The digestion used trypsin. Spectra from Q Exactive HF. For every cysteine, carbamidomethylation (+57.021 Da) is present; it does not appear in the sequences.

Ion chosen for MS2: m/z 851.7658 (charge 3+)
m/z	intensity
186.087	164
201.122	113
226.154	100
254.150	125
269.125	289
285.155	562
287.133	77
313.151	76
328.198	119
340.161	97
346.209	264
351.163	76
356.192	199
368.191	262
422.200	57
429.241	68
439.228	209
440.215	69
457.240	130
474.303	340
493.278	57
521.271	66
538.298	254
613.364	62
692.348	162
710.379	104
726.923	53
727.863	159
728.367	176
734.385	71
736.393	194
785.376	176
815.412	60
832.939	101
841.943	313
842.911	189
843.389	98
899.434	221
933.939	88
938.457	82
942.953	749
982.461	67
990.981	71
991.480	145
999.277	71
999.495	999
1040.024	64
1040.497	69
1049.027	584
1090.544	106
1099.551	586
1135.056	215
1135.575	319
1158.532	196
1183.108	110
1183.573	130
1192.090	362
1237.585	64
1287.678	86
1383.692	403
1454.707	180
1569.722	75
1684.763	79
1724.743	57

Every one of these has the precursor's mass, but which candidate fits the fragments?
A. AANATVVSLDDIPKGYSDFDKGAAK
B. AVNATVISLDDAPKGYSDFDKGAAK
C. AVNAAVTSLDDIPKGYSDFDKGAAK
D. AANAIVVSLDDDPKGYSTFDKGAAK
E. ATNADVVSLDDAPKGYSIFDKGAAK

The answer is B. b and y ions matched in the spectrum: 8 for A, 22 for B, 13 for C, 5 for D and 7 for E.

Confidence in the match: firm, 99%
What each peak is: internal NA 186.087 | y2-NH3 201.122 | internal PK 226.154 | internal NAT-H2O 269.125 | b3 285.155 | internal NAT 287.133 | y4-H2O 328.198 | y4 346.209 | b4 356.192 | b5-H2O 439.228 | b5-NH3 440.215 | b5 457.240 | y5 474.303 | b6-H2O 538.298 | y13(2+) 692.348 | y14(2+) 727.863 | y14(2+) isotope 728.367 | y7 736.393 | y15(2+) 785.376 | y17(2+) 899.434 | y18-H2O(2+) 933.939 | y9 938.457 | y18(2+) 942.953 | y19-NH3(2+) 990.981 | y19-NH3(2+) isotope 991.480 | y19(2+) 999.495 | y20-H2O(2+) 1040.024 | b20(2+) 1040.497 | y20(2+) 1049.027 | y21-H2O(2+) 1090.544 | b11 1099.551 | y22(2+) 1135.056 | y11 1158.532 | y23-NH3(2+) 1183.573 | y23(2+) 1192.090 | y13 1383.692 | y14 1454.707 | y16 1684.763